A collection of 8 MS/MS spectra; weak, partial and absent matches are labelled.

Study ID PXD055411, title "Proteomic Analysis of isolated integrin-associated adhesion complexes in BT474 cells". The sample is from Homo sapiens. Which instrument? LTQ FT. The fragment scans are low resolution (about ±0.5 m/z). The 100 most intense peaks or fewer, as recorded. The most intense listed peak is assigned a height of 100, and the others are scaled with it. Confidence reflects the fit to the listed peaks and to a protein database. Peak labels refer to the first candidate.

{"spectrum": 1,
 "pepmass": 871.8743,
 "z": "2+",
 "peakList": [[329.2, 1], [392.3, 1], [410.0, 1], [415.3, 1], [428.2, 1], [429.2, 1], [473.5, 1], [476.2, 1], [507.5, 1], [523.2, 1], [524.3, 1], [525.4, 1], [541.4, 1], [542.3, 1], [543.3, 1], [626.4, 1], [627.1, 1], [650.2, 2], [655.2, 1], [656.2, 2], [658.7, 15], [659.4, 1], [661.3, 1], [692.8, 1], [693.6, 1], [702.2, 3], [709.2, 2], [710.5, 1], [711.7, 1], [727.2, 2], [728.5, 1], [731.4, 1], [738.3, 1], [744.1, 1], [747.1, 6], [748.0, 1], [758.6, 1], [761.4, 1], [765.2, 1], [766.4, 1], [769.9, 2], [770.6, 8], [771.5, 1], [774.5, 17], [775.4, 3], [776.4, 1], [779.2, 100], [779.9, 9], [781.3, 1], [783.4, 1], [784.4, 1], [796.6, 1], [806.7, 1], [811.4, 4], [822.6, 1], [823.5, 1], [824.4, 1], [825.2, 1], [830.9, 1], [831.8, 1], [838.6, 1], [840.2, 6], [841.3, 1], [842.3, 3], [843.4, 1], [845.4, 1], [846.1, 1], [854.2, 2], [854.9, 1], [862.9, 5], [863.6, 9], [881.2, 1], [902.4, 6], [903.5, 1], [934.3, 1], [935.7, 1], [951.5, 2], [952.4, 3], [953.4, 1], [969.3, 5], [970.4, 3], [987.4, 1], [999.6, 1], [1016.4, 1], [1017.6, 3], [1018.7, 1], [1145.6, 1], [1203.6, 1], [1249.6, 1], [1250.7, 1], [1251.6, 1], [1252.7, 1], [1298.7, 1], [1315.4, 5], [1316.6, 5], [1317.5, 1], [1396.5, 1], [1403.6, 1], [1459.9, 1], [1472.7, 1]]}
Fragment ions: none
Matches: no confident match
Observed mass: 1741.734 Da

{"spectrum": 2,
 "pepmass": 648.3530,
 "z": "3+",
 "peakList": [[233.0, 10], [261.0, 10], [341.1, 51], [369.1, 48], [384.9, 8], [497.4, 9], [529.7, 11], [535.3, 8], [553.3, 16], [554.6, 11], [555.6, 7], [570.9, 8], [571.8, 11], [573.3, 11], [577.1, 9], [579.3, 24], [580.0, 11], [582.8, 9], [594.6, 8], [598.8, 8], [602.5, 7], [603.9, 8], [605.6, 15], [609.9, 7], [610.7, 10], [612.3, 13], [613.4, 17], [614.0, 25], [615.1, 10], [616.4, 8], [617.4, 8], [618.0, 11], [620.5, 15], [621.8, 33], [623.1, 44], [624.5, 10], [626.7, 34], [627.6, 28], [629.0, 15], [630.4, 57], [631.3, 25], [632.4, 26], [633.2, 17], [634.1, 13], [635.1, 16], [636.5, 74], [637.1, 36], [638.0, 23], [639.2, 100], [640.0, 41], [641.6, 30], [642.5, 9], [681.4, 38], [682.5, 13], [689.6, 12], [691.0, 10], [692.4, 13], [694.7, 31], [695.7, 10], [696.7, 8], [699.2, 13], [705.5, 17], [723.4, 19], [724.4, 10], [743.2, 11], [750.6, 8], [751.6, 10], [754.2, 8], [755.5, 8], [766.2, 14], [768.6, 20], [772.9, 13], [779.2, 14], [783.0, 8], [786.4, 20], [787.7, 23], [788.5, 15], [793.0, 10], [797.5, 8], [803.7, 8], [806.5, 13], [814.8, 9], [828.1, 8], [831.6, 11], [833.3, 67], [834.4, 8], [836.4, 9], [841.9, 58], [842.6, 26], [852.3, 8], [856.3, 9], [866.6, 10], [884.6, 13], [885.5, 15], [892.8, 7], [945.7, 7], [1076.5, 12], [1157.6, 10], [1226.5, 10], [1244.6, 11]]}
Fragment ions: 369.1 (y3 +PPR) | 497.4 (y4 +Q) | 699.2 (y5 +W(+15.99)) | 786.4 (y6 +S) | 885.5 (y7 +V) | 705.5 (y12++) | 806.5 (y14++ +TT) | 841.9 (y15++ +A) | 261.0 (b2 +FL) | 945.7 (b9) | 529.7 (b10++ +L) | 1157.6 (b11 +V) | 579.3 (b11++) | 1244.6 (b12 +S) | 623.1 (b12++) | 836.4 (b15++ +W(+15.99)QP) | 681.4 (y5-H2O) | 797.5 (y14-H2O++) | 682.5 (y5-H2O isotope)
Matches:
- FLATTPNSLLVSW(+15.99)QPPR, 70%
- FLATTPNSLLVSWQP(+15.99)PR, 20%
- FLATTPNSLLVSWQPP(+15.99)R, 10%
Observed mass: 1942.037 Da

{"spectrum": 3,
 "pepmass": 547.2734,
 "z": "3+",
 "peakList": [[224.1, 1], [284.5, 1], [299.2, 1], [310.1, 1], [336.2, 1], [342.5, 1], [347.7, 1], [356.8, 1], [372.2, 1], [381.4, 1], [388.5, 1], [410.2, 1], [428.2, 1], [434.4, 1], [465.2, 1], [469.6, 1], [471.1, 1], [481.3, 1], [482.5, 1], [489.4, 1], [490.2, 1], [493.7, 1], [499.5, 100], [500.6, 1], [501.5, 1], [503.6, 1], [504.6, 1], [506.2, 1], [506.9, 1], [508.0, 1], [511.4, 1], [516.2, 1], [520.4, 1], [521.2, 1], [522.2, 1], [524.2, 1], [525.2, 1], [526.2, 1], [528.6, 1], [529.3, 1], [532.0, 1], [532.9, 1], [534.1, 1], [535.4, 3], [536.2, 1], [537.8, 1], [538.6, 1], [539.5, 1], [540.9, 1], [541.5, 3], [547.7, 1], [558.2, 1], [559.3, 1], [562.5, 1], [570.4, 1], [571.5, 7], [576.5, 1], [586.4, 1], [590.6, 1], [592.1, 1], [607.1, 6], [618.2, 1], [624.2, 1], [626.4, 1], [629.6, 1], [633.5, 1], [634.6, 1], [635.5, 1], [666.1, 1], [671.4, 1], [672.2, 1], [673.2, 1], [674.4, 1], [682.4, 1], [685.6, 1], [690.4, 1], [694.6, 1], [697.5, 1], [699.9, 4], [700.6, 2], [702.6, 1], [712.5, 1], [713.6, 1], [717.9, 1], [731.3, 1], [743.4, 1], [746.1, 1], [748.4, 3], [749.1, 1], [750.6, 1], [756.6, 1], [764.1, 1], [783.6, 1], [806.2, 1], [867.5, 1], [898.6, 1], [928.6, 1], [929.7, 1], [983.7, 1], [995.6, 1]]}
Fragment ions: none
Matches: not identified
Observed mass: 1638.798 Da

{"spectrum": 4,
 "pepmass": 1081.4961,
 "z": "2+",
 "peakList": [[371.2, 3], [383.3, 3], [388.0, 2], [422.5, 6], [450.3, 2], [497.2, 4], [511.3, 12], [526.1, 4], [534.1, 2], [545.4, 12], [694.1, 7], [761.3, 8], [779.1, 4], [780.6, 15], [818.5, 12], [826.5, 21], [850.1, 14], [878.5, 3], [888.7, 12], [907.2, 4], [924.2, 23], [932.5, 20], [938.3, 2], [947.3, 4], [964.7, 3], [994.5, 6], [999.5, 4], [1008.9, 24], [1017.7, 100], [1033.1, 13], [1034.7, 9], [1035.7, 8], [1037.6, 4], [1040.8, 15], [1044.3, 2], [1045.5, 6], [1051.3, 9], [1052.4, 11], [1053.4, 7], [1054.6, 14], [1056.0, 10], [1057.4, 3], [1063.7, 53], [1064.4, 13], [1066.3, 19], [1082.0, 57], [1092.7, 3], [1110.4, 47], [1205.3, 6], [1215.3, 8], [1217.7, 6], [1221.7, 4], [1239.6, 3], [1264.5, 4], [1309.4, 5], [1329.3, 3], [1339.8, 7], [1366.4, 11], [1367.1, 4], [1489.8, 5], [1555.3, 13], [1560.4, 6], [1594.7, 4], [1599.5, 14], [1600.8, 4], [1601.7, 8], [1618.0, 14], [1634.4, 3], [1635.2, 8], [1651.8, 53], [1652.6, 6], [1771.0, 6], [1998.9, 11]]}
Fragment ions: none
Matches: unassigned
Observed mass: 2160.978 Da

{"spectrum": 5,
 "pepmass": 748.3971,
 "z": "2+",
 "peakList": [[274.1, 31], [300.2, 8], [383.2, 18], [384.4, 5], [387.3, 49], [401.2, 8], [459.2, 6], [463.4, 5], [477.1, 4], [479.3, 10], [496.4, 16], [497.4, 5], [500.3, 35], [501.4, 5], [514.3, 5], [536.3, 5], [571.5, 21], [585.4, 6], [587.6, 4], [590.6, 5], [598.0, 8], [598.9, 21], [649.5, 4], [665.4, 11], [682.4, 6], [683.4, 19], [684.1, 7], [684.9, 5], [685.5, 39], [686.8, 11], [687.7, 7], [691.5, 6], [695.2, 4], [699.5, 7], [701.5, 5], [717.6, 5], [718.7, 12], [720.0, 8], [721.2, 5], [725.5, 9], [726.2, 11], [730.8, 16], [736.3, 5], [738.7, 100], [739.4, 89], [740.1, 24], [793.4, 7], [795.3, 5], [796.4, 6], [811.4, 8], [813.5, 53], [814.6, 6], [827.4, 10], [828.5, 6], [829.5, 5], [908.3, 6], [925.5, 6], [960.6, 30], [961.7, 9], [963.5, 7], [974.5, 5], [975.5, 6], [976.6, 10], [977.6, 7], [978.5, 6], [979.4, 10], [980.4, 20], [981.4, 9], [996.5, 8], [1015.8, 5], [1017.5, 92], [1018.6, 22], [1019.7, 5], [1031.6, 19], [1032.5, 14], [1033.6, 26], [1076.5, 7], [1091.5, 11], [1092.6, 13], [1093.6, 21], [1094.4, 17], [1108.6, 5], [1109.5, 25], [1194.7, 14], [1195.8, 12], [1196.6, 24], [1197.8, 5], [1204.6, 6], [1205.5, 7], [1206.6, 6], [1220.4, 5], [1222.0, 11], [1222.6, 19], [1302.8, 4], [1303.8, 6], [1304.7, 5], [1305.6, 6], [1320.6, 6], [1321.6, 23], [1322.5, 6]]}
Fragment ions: 1109.5 (y10) | 387.3 (b4) | 1093.6 (b11) | 1321.6 (b13 +P(+15.99)D) | 1092.6 (y10-NH3) | 1303.8 (b13-H2O) | 500.3 (y4 or b5) | 571.5 (b6 or y5) | 739.4 (parent-H2O++) | 1094.4 (b11 isotope) | 1322.5 (b13 isotope)
Matches:
- ISGEIATRPAPP(+15.99)DR, 85%
- ISGEIATRPAP(+15.99)PDR, 10%
Elemental formula: C63H106N20O22; Observed mass: 1494.780 Da

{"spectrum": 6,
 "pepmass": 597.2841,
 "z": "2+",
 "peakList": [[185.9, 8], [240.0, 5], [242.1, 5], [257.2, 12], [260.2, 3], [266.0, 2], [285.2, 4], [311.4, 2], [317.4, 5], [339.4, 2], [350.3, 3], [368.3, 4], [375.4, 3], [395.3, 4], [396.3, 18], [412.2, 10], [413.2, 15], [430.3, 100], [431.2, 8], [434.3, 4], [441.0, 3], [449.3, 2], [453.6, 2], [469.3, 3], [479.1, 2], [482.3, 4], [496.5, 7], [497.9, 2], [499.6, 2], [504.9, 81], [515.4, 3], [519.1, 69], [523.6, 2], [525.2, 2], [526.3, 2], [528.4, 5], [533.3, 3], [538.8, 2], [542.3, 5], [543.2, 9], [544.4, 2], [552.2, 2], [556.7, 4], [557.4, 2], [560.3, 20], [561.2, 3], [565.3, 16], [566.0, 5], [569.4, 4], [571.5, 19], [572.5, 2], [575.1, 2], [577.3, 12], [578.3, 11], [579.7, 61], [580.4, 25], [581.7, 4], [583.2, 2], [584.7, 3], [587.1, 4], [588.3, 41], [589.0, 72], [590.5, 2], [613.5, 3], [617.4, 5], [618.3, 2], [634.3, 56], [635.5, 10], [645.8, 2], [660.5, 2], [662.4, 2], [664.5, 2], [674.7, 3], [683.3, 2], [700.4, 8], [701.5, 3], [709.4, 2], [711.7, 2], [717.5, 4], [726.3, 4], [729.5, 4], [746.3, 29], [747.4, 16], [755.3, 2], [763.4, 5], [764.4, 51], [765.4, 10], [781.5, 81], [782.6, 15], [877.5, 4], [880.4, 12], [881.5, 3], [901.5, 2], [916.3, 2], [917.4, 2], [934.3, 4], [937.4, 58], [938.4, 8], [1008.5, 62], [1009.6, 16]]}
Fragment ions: 260.2 (y2 +PK(+15.99)) | 430.3 (y4 +P(+15.99)G) | 577.3 (y5 +F) | 634.3 (y6 +G) | 781.5 (y7 +M(+15.99)) | 880.4 (y8 +V) | 937.4 (y9 +G) | 469.3 (y9++) | 1008.5 (y10 +A) | 504.9 (y10++) | 257.2 (b3 +GQA) | 413.2 (b5 +GV) | 560.3 (b6 +M(+15.99)) | 764.4 (b8 +GF) | 877.5 (b9 +P(+15.99)) | 934.3 (b10 +G) | 242.1 (y2-H2O) | 412.2 (y4-H2O) | 395.3 (b5-H2O) | 396.3 (b5-NH3) | 542.3 (b6-H2O) | 543.2 (b6-NH3) | 746.3 (b8-H2O) | 588.3 (parent-H2O++) | 431.2 (y4 isotope) | 544.4 (b6-NH3 isotope) | 561.2 (b6 isotope) | 747.4 (b8-H2O isotope) | 765.4 (b8 isotope) | 782.6 (y7 isotope) | 881.5 (y8 isotope) | 938.4 (y9 isotope) | 1009.6 (y10 isotope)
Matches:
- GQAGVM(+15.99)GFP(+15.99)GPK(+15.99), 98%
Elemental formula: C51H80N14O17S; Observed mass: 1192.554 Da

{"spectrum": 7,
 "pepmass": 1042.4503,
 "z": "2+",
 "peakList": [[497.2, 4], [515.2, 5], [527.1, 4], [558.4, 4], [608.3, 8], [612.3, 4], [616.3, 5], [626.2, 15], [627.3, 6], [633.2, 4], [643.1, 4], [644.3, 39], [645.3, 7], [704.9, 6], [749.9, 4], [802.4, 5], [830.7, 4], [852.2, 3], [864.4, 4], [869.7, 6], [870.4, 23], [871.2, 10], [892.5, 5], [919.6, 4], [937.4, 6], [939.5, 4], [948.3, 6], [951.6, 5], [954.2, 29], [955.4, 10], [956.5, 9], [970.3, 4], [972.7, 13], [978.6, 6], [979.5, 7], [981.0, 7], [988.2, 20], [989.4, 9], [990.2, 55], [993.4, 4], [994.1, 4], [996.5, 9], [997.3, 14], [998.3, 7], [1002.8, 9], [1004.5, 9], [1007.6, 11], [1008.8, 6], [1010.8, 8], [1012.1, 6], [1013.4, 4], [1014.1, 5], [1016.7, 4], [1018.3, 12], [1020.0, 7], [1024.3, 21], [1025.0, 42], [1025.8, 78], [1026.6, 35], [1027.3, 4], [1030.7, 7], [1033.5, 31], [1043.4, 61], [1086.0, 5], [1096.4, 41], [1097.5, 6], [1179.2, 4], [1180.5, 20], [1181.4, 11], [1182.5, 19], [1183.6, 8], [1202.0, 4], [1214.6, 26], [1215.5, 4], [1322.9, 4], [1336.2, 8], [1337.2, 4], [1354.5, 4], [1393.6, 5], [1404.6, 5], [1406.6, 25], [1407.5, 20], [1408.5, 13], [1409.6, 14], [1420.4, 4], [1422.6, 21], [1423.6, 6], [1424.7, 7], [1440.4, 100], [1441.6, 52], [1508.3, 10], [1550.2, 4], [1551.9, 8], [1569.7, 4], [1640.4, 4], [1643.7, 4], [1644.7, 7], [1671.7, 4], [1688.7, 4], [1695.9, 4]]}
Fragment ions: none
Matches: unidentified
Observed mass: 2082.886 Da

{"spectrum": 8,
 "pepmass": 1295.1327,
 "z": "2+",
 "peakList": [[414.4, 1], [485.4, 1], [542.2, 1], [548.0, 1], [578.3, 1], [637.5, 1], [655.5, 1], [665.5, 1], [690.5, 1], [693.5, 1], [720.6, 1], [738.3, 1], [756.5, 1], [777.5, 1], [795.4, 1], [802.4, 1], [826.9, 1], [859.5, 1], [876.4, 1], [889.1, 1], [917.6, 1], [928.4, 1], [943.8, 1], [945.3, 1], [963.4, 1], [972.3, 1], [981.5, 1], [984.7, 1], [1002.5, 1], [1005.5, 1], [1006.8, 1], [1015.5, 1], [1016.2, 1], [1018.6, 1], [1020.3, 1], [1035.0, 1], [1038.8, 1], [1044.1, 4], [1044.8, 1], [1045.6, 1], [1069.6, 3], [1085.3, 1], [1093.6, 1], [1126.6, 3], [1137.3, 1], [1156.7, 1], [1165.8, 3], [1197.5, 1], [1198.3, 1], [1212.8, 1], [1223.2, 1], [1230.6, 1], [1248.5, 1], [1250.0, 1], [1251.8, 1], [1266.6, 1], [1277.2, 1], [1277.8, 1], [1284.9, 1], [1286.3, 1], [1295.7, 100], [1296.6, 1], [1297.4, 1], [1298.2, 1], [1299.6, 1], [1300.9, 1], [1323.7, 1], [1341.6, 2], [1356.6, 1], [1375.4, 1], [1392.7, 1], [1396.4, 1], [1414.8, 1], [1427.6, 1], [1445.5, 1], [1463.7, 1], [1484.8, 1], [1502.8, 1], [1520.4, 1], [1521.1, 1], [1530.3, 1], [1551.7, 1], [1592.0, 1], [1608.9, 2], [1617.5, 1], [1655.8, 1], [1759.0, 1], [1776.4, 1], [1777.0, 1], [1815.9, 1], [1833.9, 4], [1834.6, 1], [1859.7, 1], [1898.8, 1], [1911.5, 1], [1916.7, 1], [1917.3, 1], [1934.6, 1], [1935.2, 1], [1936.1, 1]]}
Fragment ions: 414.4 (y4) | 655.5 (y7 +P(+15.99)GA) | 802.4 (y8 +F) | 859.5 (y9 +G) | 1069.6 (y11 +PP(+15.99)) | 1126.6 (y12 +G) | 1197.5 (y13 +A) | 1284.9 (y14 +S) | 1341.6 (y15 +G) | 1551.7 (y17 +PI) | 1608.9 (y18 +G) | 1777.0 (y20 +PA) | 889.1 (y20++) | 1833.9 (y21 +G) | 917.6 (y21++) | 1015.5 (y23++ +PV) | 1044.1 (y24++ +G) | 1093.6 (y25++ +V) | 1165.8 (y27++ +GS) | 1223.2 (y28++ +D) | 756.5 (b9) | 981.5 (b12 +GPA) | 1248.5 (b15 +GPI) | 1392.7 (b17 +GS) | 1463.7 (b18 +A) | 1520.4 (b19 +G) | 1935.2 (b23) | 1323.7 (y15-H2O) | 1815.9 (y21-H2O) | 1156.7 (y27-H2O++) | 738.3 (b9-H2O) | 795.4 (b10-H2O) | 963.4 (b12-H2O) | 1020.3 (b13-H2O) | 1230.6 (b15-H2O) | 1502.8 (b19-H2O) | 1916.7 (b23-H2O) | 1286.3 (parent-H2O++) | 1198.3 (y13 isotope) | 1936.1 (b23 isotope)
Matches:
- GSDGSVGPVGPAGPIGSAGPP(+15.99)GFP(+15.99)GAPGPK(+15.99), 55%
- GSDGSVGPVGPAGPIGSAGPP(+15.99)GFPGAPGP(+15.99)K(+15.99), 15%
- GSDGSVGPVGPAGPIGSAGPP(+15.99)GFPGAP(+15.99)GPK(+15.99), 15%
- GSDGSVGPVGPAGPIGSAGP(+15.99)PGFP(+15.99)GAPGPK(+15.99), 5%
Observed mass: 2588.251 Da